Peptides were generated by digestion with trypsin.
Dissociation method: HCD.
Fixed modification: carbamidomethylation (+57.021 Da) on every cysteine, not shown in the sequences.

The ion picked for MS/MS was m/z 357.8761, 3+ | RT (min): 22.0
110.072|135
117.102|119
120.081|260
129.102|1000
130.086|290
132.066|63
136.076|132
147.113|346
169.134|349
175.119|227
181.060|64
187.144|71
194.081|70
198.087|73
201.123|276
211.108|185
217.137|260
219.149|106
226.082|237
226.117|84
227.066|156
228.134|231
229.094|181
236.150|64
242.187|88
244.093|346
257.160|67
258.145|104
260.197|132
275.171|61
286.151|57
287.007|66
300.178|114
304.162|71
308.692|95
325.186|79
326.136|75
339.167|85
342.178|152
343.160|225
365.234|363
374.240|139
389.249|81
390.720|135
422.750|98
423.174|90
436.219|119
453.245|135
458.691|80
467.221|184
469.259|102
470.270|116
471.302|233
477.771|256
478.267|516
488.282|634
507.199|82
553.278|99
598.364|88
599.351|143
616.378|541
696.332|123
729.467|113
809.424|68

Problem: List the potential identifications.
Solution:
- VQDIKNNLK (almost certain, 99%)

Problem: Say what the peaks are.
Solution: 129.10 = y1-18 | 130.09 = y1-17 | 147.11 = y1 | 211.11 = b2-17 | 228.13 = b2 | 242.19 = y2-18 | 260.20 = y2 | 300.18 = y5-17^2+ | 308.69 = y5^2+ | 326.14 = b3-17 | 342.18 = internal NNL | 343.16 = b3 | 365.23 = y6^2+ | 374.24 = y3 | 422.75 = y7^2+ | 470.27 = y4-18 | 477.77 = y8-18^2+ | 478.27 = y8-17^2+ | 488.28 = y4 | 599.35 = y5-17 | 616.38 = y5 | 729.47 = y6

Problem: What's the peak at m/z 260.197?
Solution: m/z 260.197 = y2; the last 2 residues (LK), charge 1+.

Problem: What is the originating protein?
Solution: Guanine nucleotide-binding protein G(s) subunit alpha isoforms short (GNAS, P63092), residues 92 to 100.

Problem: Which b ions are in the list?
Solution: b2 and b3.

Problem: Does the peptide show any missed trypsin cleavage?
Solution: The number of missed sites is 1: after K5.